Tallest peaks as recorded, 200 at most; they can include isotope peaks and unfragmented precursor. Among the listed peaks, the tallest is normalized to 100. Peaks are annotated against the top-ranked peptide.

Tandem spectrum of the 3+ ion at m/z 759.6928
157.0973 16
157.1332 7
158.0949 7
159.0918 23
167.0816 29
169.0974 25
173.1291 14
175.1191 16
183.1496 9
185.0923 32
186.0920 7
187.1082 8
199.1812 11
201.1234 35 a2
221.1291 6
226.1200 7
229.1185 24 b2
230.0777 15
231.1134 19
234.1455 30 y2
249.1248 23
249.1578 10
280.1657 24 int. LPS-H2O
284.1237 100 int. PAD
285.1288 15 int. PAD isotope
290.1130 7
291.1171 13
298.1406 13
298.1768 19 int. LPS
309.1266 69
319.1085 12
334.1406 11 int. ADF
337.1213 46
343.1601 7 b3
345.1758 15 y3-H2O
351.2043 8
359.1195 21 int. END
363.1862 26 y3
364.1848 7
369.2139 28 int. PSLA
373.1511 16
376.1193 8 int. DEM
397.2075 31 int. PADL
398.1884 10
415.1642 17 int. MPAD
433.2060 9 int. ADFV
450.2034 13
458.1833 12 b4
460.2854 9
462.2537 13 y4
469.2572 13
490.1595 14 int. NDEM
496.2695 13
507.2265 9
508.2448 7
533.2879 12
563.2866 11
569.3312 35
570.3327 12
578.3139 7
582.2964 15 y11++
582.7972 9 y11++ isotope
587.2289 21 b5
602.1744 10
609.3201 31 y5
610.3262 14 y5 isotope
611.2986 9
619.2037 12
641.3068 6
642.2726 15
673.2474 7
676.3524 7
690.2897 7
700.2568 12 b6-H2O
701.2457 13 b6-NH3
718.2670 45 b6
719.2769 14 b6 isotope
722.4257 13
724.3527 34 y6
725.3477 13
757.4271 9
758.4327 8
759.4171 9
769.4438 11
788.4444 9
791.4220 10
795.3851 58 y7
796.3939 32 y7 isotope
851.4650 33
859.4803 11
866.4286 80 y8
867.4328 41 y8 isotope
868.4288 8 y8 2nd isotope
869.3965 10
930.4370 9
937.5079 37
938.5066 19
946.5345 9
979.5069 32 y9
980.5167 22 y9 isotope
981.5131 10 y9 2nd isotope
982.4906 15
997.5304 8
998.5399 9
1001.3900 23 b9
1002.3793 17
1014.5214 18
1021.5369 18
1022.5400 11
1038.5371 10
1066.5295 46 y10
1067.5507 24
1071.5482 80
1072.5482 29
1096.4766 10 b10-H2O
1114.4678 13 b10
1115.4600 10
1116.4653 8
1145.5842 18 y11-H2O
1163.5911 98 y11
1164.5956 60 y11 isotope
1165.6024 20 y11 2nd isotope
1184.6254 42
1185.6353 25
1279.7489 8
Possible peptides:
1) VENDEMPADLPSLAADFVESK | near certain
Monoisotopic mass: 2276.0518 Da
Backbone bonds with an ion: 16 of 20
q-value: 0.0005
From protein: Albumin (ALB, P02768)
Position in protein: 317-337
Taxon: Homo sapiens
Measured neutral mass: 2276.057 Da

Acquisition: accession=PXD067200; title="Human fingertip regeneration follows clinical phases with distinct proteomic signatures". Sample organism: Homo sapiens. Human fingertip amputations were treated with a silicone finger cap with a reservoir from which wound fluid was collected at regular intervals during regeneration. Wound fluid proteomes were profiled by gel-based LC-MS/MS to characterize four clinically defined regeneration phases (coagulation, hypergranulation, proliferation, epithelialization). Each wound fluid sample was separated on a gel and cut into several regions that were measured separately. Conditions of this sample: material: wound fluid; clinical group: fingertip amputation wound; treatment: silicone finger cap. Protease: trypsin. Measured on Q Exactive HF.